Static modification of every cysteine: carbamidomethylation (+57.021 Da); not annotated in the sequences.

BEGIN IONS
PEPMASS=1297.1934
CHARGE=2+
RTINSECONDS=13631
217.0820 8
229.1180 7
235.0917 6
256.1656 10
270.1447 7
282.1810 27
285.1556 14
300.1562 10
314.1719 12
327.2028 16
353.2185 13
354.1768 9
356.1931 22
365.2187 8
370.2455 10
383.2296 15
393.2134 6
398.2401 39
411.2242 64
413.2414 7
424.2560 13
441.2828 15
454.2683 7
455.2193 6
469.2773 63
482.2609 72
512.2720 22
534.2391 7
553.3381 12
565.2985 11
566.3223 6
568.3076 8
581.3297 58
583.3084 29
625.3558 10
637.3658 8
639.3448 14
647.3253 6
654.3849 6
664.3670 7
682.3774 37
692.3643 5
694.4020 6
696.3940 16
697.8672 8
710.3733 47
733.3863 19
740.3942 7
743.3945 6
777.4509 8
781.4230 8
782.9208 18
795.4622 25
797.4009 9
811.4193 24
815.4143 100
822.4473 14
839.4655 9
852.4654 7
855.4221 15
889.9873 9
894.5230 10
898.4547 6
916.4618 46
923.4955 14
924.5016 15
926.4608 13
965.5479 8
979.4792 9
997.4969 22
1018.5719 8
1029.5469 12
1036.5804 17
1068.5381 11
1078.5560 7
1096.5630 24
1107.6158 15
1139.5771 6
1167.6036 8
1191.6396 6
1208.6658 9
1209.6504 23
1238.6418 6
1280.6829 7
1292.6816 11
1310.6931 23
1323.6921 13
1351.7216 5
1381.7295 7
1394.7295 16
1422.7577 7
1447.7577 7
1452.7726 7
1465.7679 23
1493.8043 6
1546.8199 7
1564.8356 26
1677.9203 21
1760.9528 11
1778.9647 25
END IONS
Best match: AALAAAPAGQTLATDAAVLTPALEAVES
Probability: 0.99
Other possibilities: -
Formula: C113H189N29O40; Matched intensity: 56%; Order not shown by the fragments: A1-L3, P7-A8, G9-Q10, P21-A22, E24-V26, E27-S28
Assignments:
* 217.0820 = y2-H2O
* 235.0917 = y2
* 256.1656 = b3
* 270.1447 = int. TPA
* 282.1810 = int. PAL
* 300.1562 = int. EAV
* 314.1719 = int. ALE
* 327.2028 = b4
* 354.1768 = int. PAGQ
* 370.2455 = a5
* 383.2296 = int. LTPA
* 398.2401 = b5
* 411.2242 = int. PALE
* 413.2414 = int. LEAV
* 441.2828 = a6
* 469.2773 = b6
* 482.2609 = int. PALEA
* 534.2391 = y5
* 568.3076 = int. PAGQTL
* 581.3297 = int. PALEAV
* 637.3658 = b8
* 647.3253 = y6
* 797.4009 = y8-H2O
* 815.4143 = y8
* 822.4473 = b10
* 898.4547 = y9-H2O
* 916.4618 = y9
* 923.4955 = b11
* 924.5016 = b11 iso1
* 1018.5719 = b12-H2O
* 1029.5469 = y10
* 1036.5804 = b12
* 1107.6158 = b13
* 1191.6396 = b14-NH3
* 1208.6658 = b14
* 1323.6921 = b15
* 1394.7295 = b16
* 1447.7577 = b17-H2O
* 1465.7679 = b17
* 1546.8199 = b18-H2O
* 1564.8356 = b18
* 1677.9203 = b19
* 1760.9528 = b20-H2O
* 1778.9647 = b20

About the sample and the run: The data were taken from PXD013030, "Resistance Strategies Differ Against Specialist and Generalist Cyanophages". The enzyme used for digestion was trypsin. Mass spectrometer Q Exactive, fragmentation HCD.